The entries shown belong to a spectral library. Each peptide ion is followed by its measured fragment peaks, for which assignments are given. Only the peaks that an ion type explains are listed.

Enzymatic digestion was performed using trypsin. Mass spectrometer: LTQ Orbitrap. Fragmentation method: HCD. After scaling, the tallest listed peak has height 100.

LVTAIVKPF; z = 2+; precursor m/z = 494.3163
> [775.470,100] "y7"
> [185.165,56] "a2"
> [286.176,29] "TAI internal"
> [263.139,23] "y2"
> [674.422,22] "y6"
> [213.159,21] "b2"
> [385.244,20] "b4"
> [228.170,17] "VK internal"
> [391.234,15] "y3"
> [268.165,12] "TAI-H2O internal"
> [603.386,12] "y5"
> [201.123,10] "VT internal"
> [490.302,8] "y4"
> [173.092,8] "TA internal"
> [120.080,6] "imm F"
> [145.097,6] "TA-CO internal"
> [296.197,5] "b3-H2O"
> [357.250,5] "a4"
> [367.234,5] "b4-H2O"
> [428.768,4] "y8-H2O²⁺"
> [314.208,4] "b3"
> [485.309,3] "p-H2O²⁺"
> [341.255,3] "IVK internal"
> [302.196,3] "y5²⁺"
> [173.128,3] "VT-CO internal"
> [874.540,3] "y8"
> [284.195,2] "AIV internal"
> [226.155,2] "KP internal"
Confidence: confident, 99%

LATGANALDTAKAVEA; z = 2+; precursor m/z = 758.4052
> [917.491,100] "y9"
> [804.407,86] "y8"
> [1102.569,66] "y11"
> [988.527,58] "y10"
> [1230.618,33] "y13"
> [185.128,31] "b2"
> [689.382,28] "y7"
> [157.133,26] "a2"
> [1173.602,25] "y12"
> [749.391,22] "p-H2O²⁺"
> [511.250,21] "b6-NH3"
> [517.297,20] "y5"
> [1331.687,17] "y14"
> [588.333,17] "y6"
> [230.112,17] "ATG internal"
Confidence: confident, 98%

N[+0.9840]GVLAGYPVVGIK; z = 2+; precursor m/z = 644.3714
> [832.492,100] "y8"
> [903.530,90] "y9"
> [272.124,72] "b3"
> [1016.614,54] "y10"
> [612.408,36] "y6"
> [129.102,21] "y1-H2O"
> [136.076,18] "imm Y"
> [385.208,15] "b4"
> [244.130,14] "a3"
> [147.113,14] "y1"
> [157.133,13] "LA-CO internal"
> [173.056,11] "b2"
> [317.219,11] "y3"
> [169.134,9] "PV-CO internal"
> [185.129,8] "LA internal"
> [197.129,8] "PV internal"
> [130.087,6] "y1-NH3"
Confidence: confident, 98%

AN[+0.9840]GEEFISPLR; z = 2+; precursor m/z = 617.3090
> [472.287,100] "y4"
> [732.440,98] "y6"
> [585.371,79] "y5"
> [861.482,71] "y7"
> [385.256,40] "y3"
> [120.080,37] "imm F"
> [187.071,36] "b2"
> [1047.544,23] "y9"
> [175.118,20] "y1"
> [990.522,20] "y8"
> [302.098,17] "N[+0.9840]GE internal"
> [502.179,12] "b5"
> [373.136,12] "b4"
> [431.139,11] "N[+0.9840]GEE internal"
> [159.076,11] "a2"
> [1162.580,11] "y10"
> [345.140,10] "a4"
> [355.124,8] "b4-H2O"
Confidence: confident, 99%